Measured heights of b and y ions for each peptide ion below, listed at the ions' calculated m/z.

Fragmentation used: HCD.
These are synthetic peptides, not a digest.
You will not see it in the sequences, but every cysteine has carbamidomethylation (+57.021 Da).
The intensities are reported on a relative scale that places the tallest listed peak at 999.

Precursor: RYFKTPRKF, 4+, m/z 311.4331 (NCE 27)
166.086 115 y1
274.171 245 y4^2+
294.181 32 y2
308.520 38 y7^3+
317.184 150 b7^3+
320.172 999 b2
324.695 322 y5^2+
348.695 108 b5^2+
359.882 102 b8^3+
388.742 183 y6^2+
450.282 50 y3
462.277 39 y7^2+
467.240 309 b3
475.272 31 b7^2+
547.335 726 y4
595.335 197 b4
648.383 304 y5
696.383 16 b5
776.478 30 y6

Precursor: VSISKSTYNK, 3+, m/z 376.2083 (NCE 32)
147.113 287 y1
187.108 188 b2
261.156 425 y2
370.701 111 y6^2+
414.217 362 y7^2+
424.219 291 y3
470.759 88 y8^2+
514.275 186 y9^2+
525.267 223 y4
612.299 922 y5
740.394 255 y6
827.426 999 y7
940.510 6 y8

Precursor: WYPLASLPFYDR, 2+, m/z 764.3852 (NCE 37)
175.119 475 y1
290.146 28 y2
350.150 96 b2
453.209 38 y3
600.278 52 y4
697.330 906 y5
810.414 185 y6
897.446 476 y7
968.484 953 y8
1081.568 374 y9
1178.620 999 y10
1341.684 36 y11

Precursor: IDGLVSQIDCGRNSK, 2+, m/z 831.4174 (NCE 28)
147.113 63 y1
286.140 524 b3
399.224 297 b4
582.775 237 y10^2+
632.309 276 y11^2+
717.362 999 y13^2+
721.341 484 y6
774.875 140 y14^2+
836.368 378 y7
941.494 103 b9
949.452 162 y8
1164.543 948 y10
1263.611 217 y11

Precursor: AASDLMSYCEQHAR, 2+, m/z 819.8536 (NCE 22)
175.119 127 y1
383.215 195 y3
458.225 323 b5
589.265 141 b6
591.245 297 y9^2+
647.787 170 y10^2+
676.297 194 b7
705.300 187 y11^2+
748.816 405 y12^2+
800.347 329 y6
963.410 399 y7
1050.442 999 y8
1181.483 762 y9
1393.551 147 b12

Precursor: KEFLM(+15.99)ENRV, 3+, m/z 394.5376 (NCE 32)
118.086 298 y1
258.145 309 b2
274.187 154 y2
388.230 645 y3
405.213 431 b3
517.273 999 y4
518.297 719 b4
527.255 261 y8^2+
664.308 118 y5

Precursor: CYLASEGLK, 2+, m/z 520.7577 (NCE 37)
147.113 355 y1
260.197 139 y2
317.218 509 y3
324.101 411 b2
437.185 174 b3
446.261 171 y4
533.293 479 y5
595.254 8 b5
604.330 826 y6
717.414 999 y7
880.477 156 y8

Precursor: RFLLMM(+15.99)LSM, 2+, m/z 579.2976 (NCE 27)
150.058 504 y1
237.090 864 y2
404.714 760 b6^2+
504.772 717 b8^2+
661.385 759 b5
808.421 999 b6
921.505 788 b7

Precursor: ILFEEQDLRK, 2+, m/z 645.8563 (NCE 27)
147.113 41 y1
227.175 472 b2
303.214 50 y2
374.244 75 b3
394.717 27 y6^2+
416.298 152 y3
459.238 55 y7^2+
503.286 41 b4
531.325 64 y4
532.772 999 y8^2+
572.803 24 b9^2+
589.314 453 y9^2+
632.329 21 b5
659.383 133 y5
760.388 9 b6
788.426 195 y6
875.415 28 b7
917.469 228 y7
988.499 2 b8
1064.537 542 y8
1144.600 26 b9
1177.621 47 y9

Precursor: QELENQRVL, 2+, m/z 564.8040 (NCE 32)
132.102 82 y1
231.170 73 y2
258.108 156 b2
371.193 48 b3
387.271 191 y3
436.253 36 y7^2+
499.257 156 b8^2+
515.330 235 y4
629.373 646 y5
758.416 701 y6
871.500 999 y7
1000.542 152 y8

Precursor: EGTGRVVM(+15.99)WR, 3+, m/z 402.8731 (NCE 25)
175.119 106 y1
187.071 32 b2
254.620 30 y3^2+
304.155 49 y4^2+
361.198 421 y2
431.739 169 y6^2+
460.250 999 y7^2+
508.234 946 y3
510.774 405 y8^2+
539.285 327 y9^2+
607.302 233 y4

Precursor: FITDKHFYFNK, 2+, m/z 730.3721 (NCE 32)
147.113 249 y1
261.156 999 y2
261.160 999 b2
362.207 93 b3
408.224 322 y3
428.211 46 y6^2+
445.232 22 b7^2+
477.234 92 b4
492.259 109 y7^2+
526.764 40 b8^2+
549.772 50 y8^2+
571.287 308 y4
600.296 604 y9^2+
600.298 604 b9^2+
605.329 43 b5
656.838 203 y10^2+
718.356 300 y5
742.388 45 b6
855.415 451 y6
889.457 202 b7
983.510 219 y7
1052.520 230 b8
1098.537 182 y8
1199.584 825 y9
1199.588 825 b9
1312.668 25 y10
1313.631 59 b10